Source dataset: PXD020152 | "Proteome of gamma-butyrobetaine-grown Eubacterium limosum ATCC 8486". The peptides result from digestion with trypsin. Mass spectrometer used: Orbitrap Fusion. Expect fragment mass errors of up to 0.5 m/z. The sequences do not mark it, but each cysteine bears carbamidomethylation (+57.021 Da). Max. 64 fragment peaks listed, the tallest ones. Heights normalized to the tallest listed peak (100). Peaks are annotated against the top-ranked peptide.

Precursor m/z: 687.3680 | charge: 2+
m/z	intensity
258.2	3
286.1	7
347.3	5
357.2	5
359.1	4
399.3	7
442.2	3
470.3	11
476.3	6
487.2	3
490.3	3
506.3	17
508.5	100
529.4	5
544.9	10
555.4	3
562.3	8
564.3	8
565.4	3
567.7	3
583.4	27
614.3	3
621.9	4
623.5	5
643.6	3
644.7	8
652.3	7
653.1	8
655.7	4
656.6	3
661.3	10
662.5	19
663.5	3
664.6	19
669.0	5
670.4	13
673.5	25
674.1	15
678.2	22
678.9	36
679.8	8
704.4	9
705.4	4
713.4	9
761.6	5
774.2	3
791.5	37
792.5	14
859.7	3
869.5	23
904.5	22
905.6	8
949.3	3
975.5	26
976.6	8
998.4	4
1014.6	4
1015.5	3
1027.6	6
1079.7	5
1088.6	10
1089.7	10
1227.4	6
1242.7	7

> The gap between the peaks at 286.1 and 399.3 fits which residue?
They sit 113.2 apart, and that matches leucine or isoleucine (L/I) (residue mass 113.1).

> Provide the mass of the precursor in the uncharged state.
1372.721 Da = 2 × (m/z − 1.00728).

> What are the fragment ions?
347.3 = y3, 476.3 = y4, 704.4 = y6, 791.5 = y7, 904.5 = y8, 975.5 = y9, 1088.6 = y10, 544.9 = y10++, 286.1 = b3, 399.3 = b4, 470.3 = b5, 583.4 = b6, 670.4 = b7, 1027.6 = b10, 258.2 = a3, 442.2 = a5, 555.4 = a6, 705.4 = y6 isotope, 792.5 = y7 isotope, 905.6 = y8 isotope, 976.6 = y9 isotope

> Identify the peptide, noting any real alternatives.
DGIIALSNNESLK
Reliability: very strong